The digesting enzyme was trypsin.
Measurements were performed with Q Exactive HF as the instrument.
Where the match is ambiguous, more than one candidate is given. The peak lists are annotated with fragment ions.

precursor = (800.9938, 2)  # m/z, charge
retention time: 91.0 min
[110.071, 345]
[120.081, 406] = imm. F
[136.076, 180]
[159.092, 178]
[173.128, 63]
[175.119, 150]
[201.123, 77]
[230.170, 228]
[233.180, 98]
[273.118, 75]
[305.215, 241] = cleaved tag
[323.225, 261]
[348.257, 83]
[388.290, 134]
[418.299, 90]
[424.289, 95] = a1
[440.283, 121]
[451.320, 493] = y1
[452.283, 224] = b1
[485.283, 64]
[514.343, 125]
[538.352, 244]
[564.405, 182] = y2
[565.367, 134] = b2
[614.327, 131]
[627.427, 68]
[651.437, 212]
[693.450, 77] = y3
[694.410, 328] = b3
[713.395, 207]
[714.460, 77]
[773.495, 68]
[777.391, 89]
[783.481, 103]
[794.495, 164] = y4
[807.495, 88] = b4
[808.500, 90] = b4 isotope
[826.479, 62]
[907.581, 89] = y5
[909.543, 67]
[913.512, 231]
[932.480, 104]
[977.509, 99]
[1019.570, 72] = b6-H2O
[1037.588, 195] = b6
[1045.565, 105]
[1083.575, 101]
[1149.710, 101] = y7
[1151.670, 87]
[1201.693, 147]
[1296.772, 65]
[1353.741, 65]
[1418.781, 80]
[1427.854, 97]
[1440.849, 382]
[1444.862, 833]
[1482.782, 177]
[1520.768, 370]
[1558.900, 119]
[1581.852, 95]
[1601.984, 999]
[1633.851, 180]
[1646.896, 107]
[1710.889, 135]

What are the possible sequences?
[TMTpro]-FLELTELK[TMTpro]
P(correct): 99%
Could also be: none

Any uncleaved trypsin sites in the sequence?
No missed cleavages.

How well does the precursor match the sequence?
A theoretical m/z of 800.9939 puts the error at -0.2 ppm.

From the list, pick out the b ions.
b1, b2, b3, b4 and b6.

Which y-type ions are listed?
y1, y2, y3, y4, y5 and y7.